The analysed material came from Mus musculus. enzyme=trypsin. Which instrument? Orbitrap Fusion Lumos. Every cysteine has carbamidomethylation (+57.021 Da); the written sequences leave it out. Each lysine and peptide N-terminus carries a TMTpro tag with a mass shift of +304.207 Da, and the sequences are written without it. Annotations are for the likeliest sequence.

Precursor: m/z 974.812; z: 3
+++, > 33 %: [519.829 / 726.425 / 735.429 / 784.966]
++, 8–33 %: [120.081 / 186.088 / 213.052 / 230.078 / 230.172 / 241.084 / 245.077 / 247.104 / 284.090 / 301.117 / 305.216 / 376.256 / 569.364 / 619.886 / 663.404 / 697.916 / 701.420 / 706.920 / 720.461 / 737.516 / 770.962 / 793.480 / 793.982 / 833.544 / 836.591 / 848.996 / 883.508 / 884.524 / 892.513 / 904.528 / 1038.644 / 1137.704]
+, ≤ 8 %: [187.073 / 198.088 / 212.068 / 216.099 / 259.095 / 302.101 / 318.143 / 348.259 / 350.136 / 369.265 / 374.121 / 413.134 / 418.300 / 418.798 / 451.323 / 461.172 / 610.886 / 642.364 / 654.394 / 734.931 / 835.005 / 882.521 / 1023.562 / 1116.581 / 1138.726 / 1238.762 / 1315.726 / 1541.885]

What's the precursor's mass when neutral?
The calculation (m/z − 1.00728) × 3 returns 2921.414 Da.

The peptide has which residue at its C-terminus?
Residue: asparagine (N).

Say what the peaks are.
247.10 y2 +NN
318.14 y3 +A
737.52 b1 +K
369.27 b1^2
836.59 b2 +V
418.80 b2^2
1038.64 b4 +SD
519.83 b4^2
569.36 b5^2 +V
1238.76 b6 +T
619.89 b6^2
663.40 b7^2 +S
706.92 b8^2 +S
735.43 b9^2 +G
784.97 b10^2 +V
849.00 b11^2 +Q
892.51 b12^2 +S
1023.56 b14^2 +FD
230.08 y2-NH3
301.12 y3-NH3
610.89 b6-H2O^2
654.39 b7-H2O^2
697.92 b8-H2O^2
726.43 b9-H2O^2
883.51 b12-H2O^2
186.09 int(AN)
187.07 int(EG)
198.09 int(QS-H2O)
216.10 int(QS)
241.08 int(EE-H2O)
245.08 int(DE)
259.10 int(EE)
284.09 int(EGD-H2O)
302.10 int(EGD)
350.14 int(SFD)
374.12 int(DEE)
120.08 imm F
305.22 whole tag

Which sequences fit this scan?
  KVSDVTSSGVQSFDEEEGDANN (99%)

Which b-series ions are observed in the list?
b1, b2, b4, b5, b6, b7, b8, b9, b10, b11, b12 and b14.

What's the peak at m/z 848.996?
The ion observed at m/z 848.996 is b11^2. It represents the first 11 residues (KVSDVTSSGVQ), charge 2+.

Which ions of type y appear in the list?
y2 and y3.